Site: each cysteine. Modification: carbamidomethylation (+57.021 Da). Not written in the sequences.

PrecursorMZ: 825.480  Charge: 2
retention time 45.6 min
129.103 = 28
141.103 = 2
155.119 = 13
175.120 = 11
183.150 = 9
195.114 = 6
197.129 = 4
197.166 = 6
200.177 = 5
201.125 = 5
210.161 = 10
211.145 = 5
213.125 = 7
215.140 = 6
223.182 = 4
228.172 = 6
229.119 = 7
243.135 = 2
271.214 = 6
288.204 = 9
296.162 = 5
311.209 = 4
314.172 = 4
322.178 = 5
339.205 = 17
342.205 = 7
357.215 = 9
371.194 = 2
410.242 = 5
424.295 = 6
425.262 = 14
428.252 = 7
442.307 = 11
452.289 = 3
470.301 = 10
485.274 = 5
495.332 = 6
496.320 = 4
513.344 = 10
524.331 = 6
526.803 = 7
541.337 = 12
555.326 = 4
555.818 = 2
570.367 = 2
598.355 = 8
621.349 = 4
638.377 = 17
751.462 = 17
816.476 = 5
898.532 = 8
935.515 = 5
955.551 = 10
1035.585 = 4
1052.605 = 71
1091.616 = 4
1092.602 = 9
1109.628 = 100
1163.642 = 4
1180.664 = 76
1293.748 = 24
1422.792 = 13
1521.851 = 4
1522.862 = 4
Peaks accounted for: 175.120 [y_1 +R], 288.204 [y_2 +L], 425.262 [y_3 +H], 524.331 [y_4 +V], 638.377 [y_5 +N], 751.462 [y_6 +I], 898.532 [y_7 +F], 955.551 [y_8 +G], 1052.605 [y_9 +P], 526.803 [y_9²⁺], 1109.628 [y_10 +G], 1180.664 [y_11 +A], 1293.748 [y_12 +I], 1422.792 [y_13 +E], 1521.851 [y_14 +V], 228.172 [b_2 +KV], 357.215 [b_3 +E], 470.301 [b_4 +I], 541.337 [b_5 +A], 598.355 [b_6 +G], 621.349 [y_5-NH3], 1035.585 [y_9-NH3], 1092.602 [y_10-NH3], 1163.642 [y_11-NH3], 210.161 [b_2-H2O], 211.145 [b_2-NH3], 339.205 [b_3-H2O], 452.289 [b_4-H2O], 200.177 [a_2], 442.307 [a_4], 513.344 [a_5], 570.367 [a_6], 816.476 [precursor-H2O²⁺], 201.125 [internal-VE-CO], 215.140 [internal-EI-CO], 229.119 [internal-VE], 243.135 [internal-EI], 296.162 [internal-EIA-H2O], 314.172 [internal-EIA], 342.205 [internal-VEI], 371.194 [internal-EIAG], 1522.862 [y_14 iso1]
Top hit: KVEIAGPGFINVHLR [99%]
Mods: none
Monoisotopic mass: 1648.9413 Da
Share of listed intensity explained: 80%
Bonds covered: 14 of 14
From protein: Arginine--tRNA ligase, cytoplasmic (RARS1, P54136)
Location: 153-167
Species: Homo sapiens

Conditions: The origin of the sample is Homo sapiens. Fragmentation type: HCD.